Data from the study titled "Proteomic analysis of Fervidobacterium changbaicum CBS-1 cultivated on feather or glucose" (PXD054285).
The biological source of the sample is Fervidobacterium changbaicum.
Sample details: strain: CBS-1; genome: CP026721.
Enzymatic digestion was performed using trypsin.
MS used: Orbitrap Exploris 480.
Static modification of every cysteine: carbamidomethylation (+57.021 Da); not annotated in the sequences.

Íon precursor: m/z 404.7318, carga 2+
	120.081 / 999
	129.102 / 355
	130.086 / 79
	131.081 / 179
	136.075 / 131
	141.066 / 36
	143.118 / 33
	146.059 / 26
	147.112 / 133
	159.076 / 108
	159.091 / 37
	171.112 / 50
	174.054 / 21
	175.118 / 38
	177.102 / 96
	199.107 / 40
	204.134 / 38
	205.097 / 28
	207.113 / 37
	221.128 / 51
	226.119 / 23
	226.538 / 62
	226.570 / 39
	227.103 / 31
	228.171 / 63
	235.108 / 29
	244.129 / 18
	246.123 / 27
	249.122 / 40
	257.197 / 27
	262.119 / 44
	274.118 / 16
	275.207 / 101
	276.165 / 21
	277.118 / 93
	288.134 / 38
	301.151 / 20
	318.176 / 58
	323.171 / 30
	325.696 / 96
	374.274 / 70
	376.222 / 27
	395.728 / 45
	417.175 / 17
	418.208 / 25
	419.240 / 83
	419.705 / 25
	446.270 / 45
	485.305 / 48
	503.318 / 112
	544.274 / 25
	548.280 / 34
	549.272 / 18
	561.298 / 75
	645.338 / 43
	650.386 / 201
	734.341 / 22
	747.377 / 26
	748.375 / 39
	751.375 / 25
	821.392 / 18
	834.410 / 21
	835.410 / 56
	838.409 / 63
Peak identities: y1 +K at 147.112; y2 +K at 275.207; y3 +V at 374.274; y4 +E at 503.318; y5 +F at 650.386; y5++ at 325.696; y6++ +T at 376.222; b2 +GT at 159.076; y1-H2O at 129.102; y1-NH3 at 130.086; y2-H2O at 257.197; y4-H2O at 485.305; b2-H2O at 141.066; b3-H2O at 288.134; b4-H2O at 417.175; a2 at 131.081; prec-H2O++ at 395.728; int. TF-CO at 221.128; int. VK at 228.171; int. TF at 249.122; int. FE at 277.118; imm. F at 120.081
Best candidate: GTFEVKK
Confidence in the match: confident
Runners-up: -
Modified residues: none
Calculated mass: 807.4491 Da
Bond coverage: 6 of 6
Protein match: HU family DNA-binding protein (CBS1_08035, A0ABX5QTF4)
Species: Fervidobacterium changbaicum
Neutral mass: 807.449 Da
Specificity: one end was not made by the enzyme
Order not fixed by the main ion series: none